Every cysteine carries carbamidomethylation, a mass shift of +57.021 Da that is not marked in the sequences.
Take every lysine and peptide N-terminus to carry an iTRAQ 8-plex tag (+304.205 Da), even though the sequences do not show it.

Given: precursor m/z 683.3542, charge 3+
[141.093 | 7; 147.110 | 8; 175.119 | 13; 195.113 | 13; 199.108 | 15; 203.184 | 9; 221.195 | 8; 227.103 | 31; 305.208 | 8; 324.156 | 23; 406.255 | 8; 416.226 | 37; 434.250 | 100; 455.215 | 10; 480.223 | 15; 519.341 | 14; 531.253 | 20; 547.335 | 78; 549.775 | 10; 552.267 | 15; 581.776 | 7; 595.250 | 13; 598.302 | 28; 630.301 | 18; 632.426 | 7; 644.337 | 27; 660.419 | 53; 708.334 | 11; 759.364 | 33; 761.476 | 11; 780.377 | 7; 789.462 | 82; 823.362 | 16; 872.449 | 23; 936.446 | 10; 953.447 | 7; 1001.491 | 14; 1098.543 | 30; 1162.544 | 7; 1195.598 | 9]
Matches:
1. EILEPPEIDLDASM[+15.9949]R (0.99)
Modifications: oxidation on M14 | Chemical formula: C81[13C]7H146N21[15N]O31S | Calculated monoisotopic mass: 2047.0450 Da | Mass error: -2.1 ppm | Bonds covered: 11 of 14 | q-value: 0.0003 | Precursor neutral mass: 2047.041 Da | Residues whose order the peaks leave open: P6-E7, A12-M14
Fragment ions: y1+ 175.12; y4+ 480.22; y5+ 595.25; y6+ 708.33; y7+ 823.36; y8+ 936.45; y10+ 1162.54; y10++ 581.78; y11++ 630.30; b1+ 434.25; b2+ 547.34; b3+ 660.42; b4+ 789.46; y4-CH4SO+ 416.23; y5-CH4SO+ 531.25; y6-CH4SO+ 644.34; y7-CH4SO+ 759.36; y8-CH4SO+ 872.45; y9-CH4SO+ 1001.49; y10-CH4SO+ 1098.54; y10-CH4SO++ 549.78; y11-CH4SO+ 1195.60; y11-CH4SO++ 598.30; a1+ 406.26; a2+ 519.34; a3+ 632.43; a4+ 761.48; internal PP 195.11; internal EP-CO 199.11; internal EP 227.10; internal EPP 324.16; internal PEID 455.22; internal PPEID 552.27

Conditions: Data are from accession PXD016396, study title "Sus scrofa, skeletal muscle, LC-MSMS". Biological source: Sus scrofa domesticus. Experimental condition: run type: fraction series; strain: Duroc x Landrace x Large White crossbred; material: longissimus dorsi skeletal muscle; multiplexed diets: control (1.31% lysine), lysine deficiency (0.83% lysine), lysine rescue, pooled reference; fraction: 8. Enzyme used for proteolysis: trypsin. Setup: Orbitrap Fusion, HCD.